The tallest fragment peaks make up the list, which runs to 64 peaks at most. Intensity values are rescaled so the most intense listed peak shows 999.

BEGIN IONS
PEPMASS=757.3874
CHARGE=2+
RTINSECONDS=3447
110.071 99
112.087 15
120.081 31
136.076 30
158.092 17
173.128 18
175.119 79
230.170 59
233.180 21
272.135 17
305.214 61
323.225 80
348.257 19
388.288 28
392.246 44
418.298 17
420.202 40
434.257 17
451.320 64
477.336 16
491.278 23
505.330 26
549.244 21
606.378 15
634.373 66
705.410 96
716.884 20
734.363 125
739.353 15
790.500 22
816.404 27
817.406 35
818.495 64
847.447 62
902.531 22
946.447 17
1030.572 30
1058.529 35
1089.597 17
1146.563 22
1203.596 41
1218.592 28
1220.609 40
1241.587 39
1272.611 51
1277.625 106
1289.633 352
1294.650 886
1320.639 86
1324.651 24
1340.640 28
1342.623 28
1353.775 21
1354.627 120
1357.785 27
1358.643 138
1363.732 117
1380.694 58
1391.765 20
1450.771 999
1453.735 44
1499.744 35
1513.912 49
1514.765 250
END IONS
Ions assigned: b4 = 705.410, y1 = 175.119, b3 = 634.373, b5 = 818.495, tag ion = 305.214, b1 = 392.246, y3 = 420.202, y9-CH4SO = 1058.529, b7-CH4SO = 1030.572, y7-CH4SO = 816.404, b2 = 505.330, a5 = 790.500, y4 = 549.244, y1-NH3 = 158.092, y2-NH3 = 272.135, a2 = 477.336, imm(R-NH3) = 112.087, a3 = 606.378
Ranking:
#1 [TMTpro]-SIEALM[Oxidation]EMNR (highly likely)
PTMs: a TMTpro tag on the N-terminus and oxidation on M6
Monoisotopic mass: 1512.7601 Da
Precursor mass error: +0.1 ppm
Explained intensity: 13%
Bonds covered: 8 of 9
Measured neutral mass: 1512.760 Da
Order not shown by the fragments: M8-N9

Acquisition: The sample analysed here came from Rattus norvegicus. Conditions of this sample: material: hippocampus; time: young adult (8 weeks old at start); tmt mix: ethanol gavage and water gavage rats; fraction: 22. Digestion: trypsin. These spectra were measured on Q Exactive HF.